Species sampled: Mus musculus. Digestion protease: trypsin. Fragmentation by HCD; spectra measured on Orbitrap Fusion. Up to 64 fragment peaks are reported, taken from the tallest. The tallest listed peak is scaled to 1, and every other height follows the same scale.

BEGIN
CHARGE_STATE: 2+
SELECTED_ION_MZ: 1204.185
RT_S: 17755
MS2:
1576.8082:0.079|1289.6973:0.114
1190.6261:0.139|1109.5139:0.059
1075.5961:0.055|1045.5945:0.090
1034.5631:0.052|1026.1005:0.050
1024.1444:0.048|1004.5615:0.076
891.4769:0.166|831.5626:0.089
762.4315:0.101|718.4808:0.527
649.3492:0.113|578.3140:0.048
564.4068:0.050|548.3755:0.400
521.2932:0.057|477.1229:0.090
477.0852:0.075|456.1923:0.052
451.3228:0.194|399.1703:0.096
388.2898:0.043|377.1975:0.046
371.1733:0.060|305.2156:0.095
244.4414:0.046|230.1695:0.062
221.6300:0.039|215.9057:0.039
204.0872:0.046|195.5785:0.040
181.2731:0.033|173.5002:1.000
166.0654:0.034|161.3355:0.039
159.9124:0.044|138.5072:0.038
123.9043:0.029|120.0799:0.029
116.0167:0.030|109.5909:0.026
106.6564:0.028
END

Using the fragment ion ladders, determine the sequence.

From precursor m/z 1204.185 and charge 2+, the neutral mass comes to 2406.355 Da.

y fragments, read from the C-terminus, starting with one water and one proton (19.018):
y1 451.3228: +432.3050 = K(+304.21)
y2 564.4068: +113.0840 = L/I
y4 718.4808: +154.0740 = perhaps G + P (order unknown)
y5 831.5626: +113.0818 = L/I
Last y -> MH+ (whole peptide): 1575.80 = a gap, left open

b ions in order from the N-terminus, measured from a proton (1.007):
b2 521.2932: +520.2859 = perhaps D + T, or E + S, after taking off the terminal +304.21 (order unknown)
b3 578.3140: +57.0208 = G
b4 649.3492: +71.0352 = A
b5 762.4315: +113.0823 = L/I
b6 891.4769: +129.0454 = E
b7 1004.5615: +113.0846 = L/I
b8 1075.5961: +71.0346 = A
b9 1190.6261: +115.0300 = D
b10 1289.6973: +99.0712 = V
b ion 1576.8082: +287.1109 = perhaps T + W (order unknown)

Putting the steps together: [gap 520.2859]GALELADV[gap 287.1109]L[gap 154.0740]LK(+304.21). This is not a full sequence. Mass does not tell L from I, so L stands for either.

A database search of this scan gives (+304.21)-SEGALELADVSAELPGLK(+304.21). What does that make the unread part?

Gap 520.2859 -> (+304.21)-SE (520.282)
Gap 287.1109 -> SAE (287.112)
Gap 154.0740 -> PG (154.074)
Its calculated mass is 2406.350 Da, and the precursor gives 2406.355.

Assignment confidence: firm
What each peak is: 451.3228 (y1), 564.4068 (y2), 718.4808 (y4), 831.5626 (y5), 521.2932 (b2), 578.3140 (b3), 649.3492 (b4), 762.4315 (b5), 891.4769 (b6), 1004.5615 (b7), 1075.5961 (b8), 1190.6261 (b9), 1289.6973 (b10), 1576.8082 (b13), 305.2156 (whole tag)